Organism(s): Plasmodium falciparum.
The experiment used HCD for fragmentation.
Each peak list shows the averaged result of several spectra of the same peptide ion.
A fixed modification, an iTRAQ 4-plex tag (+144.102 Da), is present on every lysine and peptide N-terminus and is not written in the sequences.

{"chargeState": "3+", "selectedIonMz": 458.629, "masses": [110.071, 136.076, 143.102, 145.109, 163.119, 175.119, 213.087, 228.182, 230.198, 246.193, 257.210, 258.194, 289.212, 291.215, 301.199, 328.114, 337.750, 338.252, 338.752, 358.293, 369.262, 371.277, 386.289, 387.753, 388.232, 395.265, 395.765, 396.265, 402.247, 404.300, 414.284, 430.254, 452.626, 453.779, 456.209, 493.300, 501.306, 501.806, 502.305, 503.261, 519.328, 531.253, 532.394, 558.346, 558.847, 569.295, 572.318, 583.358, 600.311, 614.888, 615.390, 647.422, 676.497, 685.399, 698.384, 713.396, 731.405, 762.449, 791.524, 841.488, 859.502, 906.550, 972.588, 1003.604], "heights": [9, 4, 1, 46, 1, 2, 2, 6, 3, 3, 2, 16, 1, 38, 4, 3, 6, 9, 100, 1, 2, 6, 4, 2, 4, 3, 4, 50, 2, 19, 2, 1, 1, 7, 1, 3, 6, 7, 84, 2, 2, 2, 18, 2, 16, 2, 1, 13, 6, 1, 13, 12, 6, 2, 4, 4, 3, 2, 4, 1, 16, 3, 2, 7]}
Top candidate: IIPDDKLK
Certainty: confident
Modified residues: only the fixed ones; Elemental formula: C55[13C]9H112N13[15N]3O16; Monoisotopic mass: 1372.8655 Da; Matched intensity: 74%
Fragment annotation:
| m/z | ion |
|---|---|
| 145.109 | cleaved tag |
| 213.087 | internal-PD |
| 230.198 | a1 |
| 258.194 | b1 |
| 291.215 | y1 |
| 328.114 | internal-PDD |
| 338.752 | y3++ |
| 371.277 | b2 |
| 386.289 | y2-H2O |
| 387.753 | y4-NH3++ |
| 388.232 | internal-DK |
| 396.265 | y4++ |
| 404.300 | y2 |
| 452.626 | precursor-H2O+++ |
| 453.779 | y5++ |
| 493.300 | y6-H2O++ |
| 502.305 | y6++ |
| 503.261 | internal-DDK |
| 558.847 | y7++ |
| 583.358 | b4 |
| 600.311 | internal-PDDK |
| 676.497 | y3 |
| 698.384 | b5 |
| 713.396 | internal-PDDKL |
| 791.524 | y4 |
| 906.550 | y5 |
| 1003.604 | y6 |